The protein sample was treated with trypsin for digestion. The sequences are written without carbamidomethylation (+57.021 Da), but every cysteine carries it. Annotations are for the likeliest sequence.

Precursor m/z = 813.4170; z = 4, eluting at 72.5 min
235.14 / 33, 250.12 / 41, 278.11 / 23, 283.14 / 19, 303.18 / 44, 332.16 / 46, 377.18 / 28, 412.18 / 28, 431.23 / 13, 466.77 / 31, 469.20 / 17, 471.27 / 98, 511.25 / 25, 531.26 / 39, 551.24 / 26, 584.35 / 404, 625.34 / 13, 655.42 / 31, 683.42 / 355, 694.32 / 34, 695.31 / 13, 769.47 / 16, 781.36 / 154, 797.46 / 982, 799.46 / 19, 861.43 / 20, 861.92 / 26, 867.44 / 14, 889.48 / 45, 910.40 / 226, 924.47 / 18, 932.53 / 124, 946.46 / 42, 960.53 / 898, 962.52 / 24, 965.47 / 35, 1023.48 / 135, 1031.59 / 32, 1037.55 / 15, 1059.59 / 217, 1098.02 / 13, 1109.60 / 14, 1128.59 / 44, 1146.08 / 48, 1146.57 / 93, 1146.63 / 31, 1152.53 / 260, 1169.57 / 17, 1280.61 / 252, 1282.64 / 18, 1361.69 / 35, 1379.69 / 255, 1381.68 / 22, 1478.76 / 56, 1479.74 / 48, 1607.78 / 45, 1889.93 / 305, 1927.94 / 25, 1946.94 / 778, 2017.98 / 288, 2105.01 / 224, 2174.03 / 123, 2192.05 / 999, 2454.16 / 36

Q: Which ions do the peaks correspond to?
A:
303.18  y3 +GAR
531.26  y5 +NN
694.32  y6 +Y
781.36  y7 +S
910.40  y8 +E
1023.48  y9 +I
1152.53  y10 +E
1280.61  y11 +K
1379.69  y12 +V
1478.76  y13 +V
1607.78  y14 +E
861.43  y15 2+ +N
1889.93  y17 +PA
1946.94  y18 +G
2017.98  y19 +A
2105.01  y20 +S
2192.05  y21 +S
1146.08  y22 2+ +V
2454.16  y23 +Y
471.27  b5
584.35  b6 +I
683.42  b7 +V
797.46  b8 +N
960.53  b9 +Y
1059.59  b10 +V
1146.63  b11 +S
965.47  y18-NH3 2+
2174.03  y21-H2O
1381.68  y26-H2O 2+
655.42  a7
769.47  a8
932.53  a9
250.12  int(NY-CO)
278.11  int(NY)
283.14  int(PAN)
377.18  int(VNY)
412.18  int(PANE)
511.25  int(PANEV)

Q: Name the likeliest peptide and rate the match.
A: RGASVIVNYVSSAGPANEVVKEIESYNNGAR
Estimated probability: 0.99

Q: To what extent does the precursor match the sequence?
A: theoretical_mz=813.4167; error=+0.3 ppm.

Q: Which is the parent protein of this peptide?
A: Putative tetrahydroxynaphthalene reductase (teh, A7DWM4), residues 35 to 65.